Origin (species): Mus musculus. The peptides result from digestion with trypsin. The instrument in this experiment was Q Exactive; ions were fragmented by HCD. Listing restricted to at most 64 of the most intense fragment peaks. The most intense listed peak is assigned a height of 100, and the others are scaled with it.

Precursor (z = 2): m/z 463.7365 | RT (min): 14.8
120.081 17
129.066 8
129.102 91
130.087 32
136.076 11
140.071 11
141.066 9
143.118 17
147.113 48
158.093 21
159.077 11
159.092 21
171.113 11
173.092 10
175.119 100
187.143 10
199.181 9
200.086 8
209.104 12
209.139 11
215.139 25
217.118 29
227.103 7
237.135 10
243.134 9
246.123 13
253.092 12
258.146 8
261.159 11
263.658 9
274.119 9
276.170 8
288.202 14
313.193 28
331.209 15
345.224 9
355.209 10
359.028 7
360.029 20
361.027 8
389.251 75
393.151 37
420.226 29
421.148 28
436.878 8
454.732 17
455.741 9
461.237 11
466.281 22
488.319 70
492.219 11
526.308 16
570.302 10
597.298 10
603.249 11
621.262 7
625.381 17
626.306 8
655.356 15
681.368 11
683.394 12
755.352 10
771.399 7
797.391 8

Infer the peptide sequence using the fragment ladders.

The precursor sits at m/z 463.7365 with charge 2+, so the neutral mass is 925.458 Da.

The y ladder begins at 19.018 (water plus a proton) and is read from the C-terminus:
y1 175.119: +156.101 = R
y2 288.202: +113.083 = L/I
y3 389.251: +101.049 = T
y4 488.319: +99.068 = V
y5 625.381: +137.062 = H
End of the y ladder to MH+: 301.08 = residues left unassigned

The steps fix [301.08]HVTLR, where a mass stands for residues that they leave open. L is written for L/I.

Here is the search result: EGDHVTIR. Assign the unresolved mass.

EGD accounts for the 301.08 gap (calc. 301.091).
The whole peptide comes to 925.462 Da, against 925.458 measured.

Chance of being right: 99%
Peak identities:
y(1) +R	175.119
y(2) +I	288.202
y(3) +T	389.251
y(4) +V	488.319
y(5) +H	625.381
y(5)^2+	313.193
y(1)-NH3	158.093
b(4)-H2O	421.148
b(6)-H2O	621.262
a(2)	159.077
p-H2O^2+	454.732